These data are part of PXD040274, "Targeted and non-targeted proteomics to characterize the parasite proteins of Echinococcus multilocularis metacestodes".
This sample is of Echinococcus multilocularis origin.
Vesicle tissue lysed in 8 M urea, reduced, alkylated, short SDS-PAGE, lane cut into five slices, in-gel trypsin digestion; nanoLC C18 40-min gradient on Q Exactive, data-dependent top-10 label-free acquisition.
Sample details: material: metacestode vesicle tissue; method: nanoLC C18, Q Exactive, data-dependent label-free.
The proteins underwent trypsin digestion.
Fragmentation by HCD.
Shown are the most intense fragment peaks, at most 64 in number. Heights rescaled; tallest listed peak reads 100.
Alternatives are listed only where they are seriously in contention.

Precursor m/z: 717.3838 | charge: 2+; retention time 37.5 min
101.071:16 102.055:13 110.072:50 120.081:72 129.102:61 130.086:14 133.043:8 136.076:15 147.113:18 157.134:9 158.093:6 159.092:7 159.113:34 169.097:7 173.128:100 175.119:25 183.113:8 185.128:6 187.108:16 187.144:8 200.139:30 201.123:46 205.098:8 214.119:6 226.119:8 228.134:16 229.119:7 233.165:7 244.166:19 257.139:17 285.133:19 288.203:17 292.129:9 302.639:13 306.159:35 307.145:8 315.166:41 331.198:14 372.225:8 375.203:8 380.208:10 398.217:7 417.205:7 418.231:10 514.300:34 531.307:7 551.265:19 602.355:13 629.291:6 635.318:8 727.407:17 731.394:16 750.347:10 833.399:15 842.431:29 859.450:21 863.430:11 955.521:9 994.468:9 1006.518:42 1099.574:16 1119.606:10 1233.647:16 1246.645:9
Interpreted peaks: 147.113 [y1+] | 244.166 [y2+] | 331.198 [y3+] | 418.231 [y4+] | 602.355 [y6+] | 731.394 [y7+] | 859.450 [y8+] | 1006.518 [y9+] | 1119.606 [y10+] | 1233.647 [y11+] | 201.123 [b2+] | 315.166 [b3+] | 129.102 [y1-H2O+] | 130.086 [y1-NH3+] | 842.431 [y8-NH3+] | 183.113 [b2-H2O+] | 173.128 [a2+] | 157.134 [int AL-CO] | 185.128 [int AL] | 200.139 [int NL-CO] | 214.119 [int VN] | 228.134 [int NL] | 375.203 [int NLF] | 101.071 [Imm-Q] | 102.055 [Imm-E] | 120.081 [Imm-F]
Plausible peptides:
* TVNLFQEALSSPK	99%
PTMs: none
Chemical formula: C64H104N16O21
Error: -2.2 ppm
Intensity explained: 55%
Backbone bonds with an ion: 10 of 12
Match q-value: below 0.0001
Protein match: Protein OS 9 (EmuJ_000854100, A0A068Y8U4)
Organism: Echinococcus multilocularis
Residues whose order the peaks leave open: T1-V2, A8-L9